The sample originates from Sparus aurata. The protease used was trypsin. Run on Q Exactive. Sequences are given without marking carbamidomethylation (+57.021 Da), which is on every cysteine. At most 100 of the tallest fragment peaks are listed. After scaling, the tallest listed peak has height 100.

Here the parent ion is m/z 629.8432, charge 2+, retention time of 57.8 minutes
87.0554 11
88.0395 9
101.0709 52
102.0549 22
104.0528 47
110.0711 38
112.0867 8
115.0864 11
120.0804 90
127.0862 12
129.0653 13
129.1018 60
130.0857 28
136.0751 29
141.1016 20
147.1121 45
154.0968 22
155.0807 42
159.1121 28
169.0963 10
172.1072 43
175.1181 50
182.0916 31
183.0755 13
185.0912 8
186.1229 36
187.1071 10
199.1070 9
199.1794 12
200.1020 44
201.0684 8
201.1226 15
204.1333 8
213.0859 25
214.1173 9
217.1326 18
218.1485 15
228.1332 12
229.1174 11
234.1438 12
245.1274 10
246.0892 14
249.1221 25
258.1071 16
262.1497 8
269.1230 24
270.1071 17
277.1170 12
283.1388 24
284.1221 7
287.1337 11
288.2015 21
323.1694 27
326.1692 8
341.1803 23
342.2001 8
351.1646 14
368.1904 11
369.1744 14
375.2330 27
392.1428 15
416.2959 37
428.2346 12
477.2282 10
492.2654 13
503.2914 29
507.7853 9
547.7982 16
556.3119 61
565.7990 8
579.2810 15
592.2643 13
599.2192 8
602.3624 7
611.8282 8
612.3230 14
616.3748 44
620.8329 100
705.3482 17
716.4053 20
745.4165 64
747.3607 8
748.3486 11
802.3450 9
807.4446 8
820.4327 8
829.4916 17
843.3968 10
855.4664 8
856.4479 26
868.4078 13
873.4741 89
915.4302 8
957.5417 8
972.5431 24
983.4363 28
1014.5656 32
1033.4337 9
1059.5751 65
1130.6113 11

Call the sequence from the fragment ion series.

Precursor record: m/z 629.8432 | charge 2+ | neutral mass 1257.672 Da.

y series, reading in from the C-terminus, initial value water plus a proton (19.018):
y1 175.1181: +156.1003 = R
y2 288.2015: +113.0834 = L/I
y3 375.2330: +87.0315 = S
y4 503.2914: +128.0584 = Q
y5 616.3748: +113.0834 = L/I
y6 745.4165: +129.0417 = E
y7 873.4741: +128.0576 = Q
y8 972.5431: +99.0690 = V
y9 1059.5751: +87.0320 = S
y10 1130.6113: +71.0362 = A
Taking the last y ion from MH+ leaves 128.07 = Q

b ladder from the N-terminus, baseline proton = 1.007:
b2 200.1020: +199.0947 = perhaps A + Q (order unknown)
b3 287.1337: +87.0317 = S

The peptide matched here is QASVQELQSLR; its mass is calculated as 1257.668 Da. These steps cannot tell L from I.

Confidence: secure
Fragment assignments:
175.12	y1
288.20	y2
375.23	y3
503.29	y4
616.37	y5
745.42	y6
873.47	y7
972.54	y8
1059.58	y9
1130.61	y10
200.10	b2
287.13	b3
855.47	y7-18
856.45	y7-17
428.23	y7-18(2+)
182.09	b2-18
183.08	b2-17
269.12	b3-18
270.11	b3-17
368.19	b4-18
369.17	b4-17
101.07	a1
172.11	a2
620.83	parent-18(2+)
102.05	immonium E
112.09	immonium R-17